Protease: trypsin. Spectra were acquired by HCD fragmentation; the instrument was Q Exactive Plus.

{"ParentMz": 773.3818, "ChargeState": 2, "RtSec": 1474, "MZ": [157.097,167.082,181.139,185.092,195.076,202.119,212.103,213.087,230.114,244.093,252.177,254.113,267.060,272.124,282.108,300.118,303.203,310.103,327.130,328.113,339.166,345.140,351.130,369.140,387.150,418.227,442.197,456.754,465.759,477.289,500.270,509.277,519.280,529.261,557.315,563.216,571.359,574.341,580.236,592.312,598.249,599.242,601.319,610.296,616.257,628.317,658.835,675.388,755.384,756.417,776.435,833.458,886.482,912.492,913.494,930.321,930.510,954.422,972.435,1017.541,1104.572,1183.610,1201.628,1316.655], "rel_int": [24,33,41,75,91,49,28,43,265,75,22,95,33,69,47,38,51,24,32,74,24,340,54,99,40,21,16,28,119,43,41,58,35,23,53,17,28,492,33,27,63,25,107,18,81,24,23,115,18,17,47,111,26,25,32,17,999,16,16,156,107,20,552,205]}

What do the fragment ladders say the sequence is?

With a charge of 2+, the precursor at m/z 773.3818 amounts to 1544.749 Da as a neutral molecule.

Reading from the C-terminal end, the y series starts at water plus a proton (19.018):
y1 181.139: +162.121 = R(+6.02)
y2 252.177: +71.038 = A
y4 477.289: +225.112 = a mass that would fit P + Q
y5 574.341: +97.052 = P
y6 675.388: +101.047 = T
y7 776.435: +101.047 = T
y8 833.458: +57.023 = G
y9 930.510: +97.052 = P
y10 1017.541: +87.031 = S
y11 1104.572: +87.031 = S
y12 1201.628: +97.056 = P
y13 1316.655: +115.027 = D
Mass difference, last y ion to MH+: 229.10 = a mass that would fit Q + T

b series, reading in from the N-terminus, initial value a proton (1.007):
b2 230.114: +229.107 = a mass that would fit Q + T
b3 345.140: +115.026 = D
b4 442.197: +97.057 = P
b6 616.257: +174.060 = a mass that would fit A + C, or S + S
b ion 972.435: +356.178 = an unassigned stretch

What the steps support is (229.107 Da)DPSSPGTTP(225.112 Da)AR[Label:13C(6)]; they leave the rest open.

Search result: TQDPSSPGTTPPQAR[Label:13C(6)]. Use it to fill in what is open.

229.107 Da is TQ, whose residues add up to 229.106.
225.112 Da is PQ, whose residues add up to 225.111.
Calculated mass 1544.753 Da; observed 1544.749 Da.

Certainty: near certain, 99%
Matched peaks:
int PS-CO: 157.097
int PS-H2O: 167.082
y1: 181.139
int PS: 185.092
a2: 202.119
b2-H2O: 212.103
b2-NH3: 213.087
b2: 230.114
int QD: 244.093
y2: 252.177
int PSS-H2O: 254.113
int PSS: 272.124
int DPS-H2O: 282.108
int DPS: 300.118
b3-H2O: 327.130
b3-NH3: 328.113
b3: 345.140
int DPSS: 387.150
b4: 442.197
y9-H2O++: 456.754
y9++: 465.759
y4: 477.289
y10-H2O++: 500.270
y10++: 509.277
y5-NH3: 557.315
y5: 574.341
y12-H2O++: 592.312
b6-H2O: 598.249
y12++: 601.319
b6: 616.257
y13++: 658.835
y6: 675.388
y7: 776.435
y8: 833.458
y9-H2O: 912.492
y9: 930.510
b10-H2O: 954.422
b10: 972.435
y10: 1017.541
y11: 1104.572
y12-H2O: 1183.610
y12: 1201.628
y13: 1316.655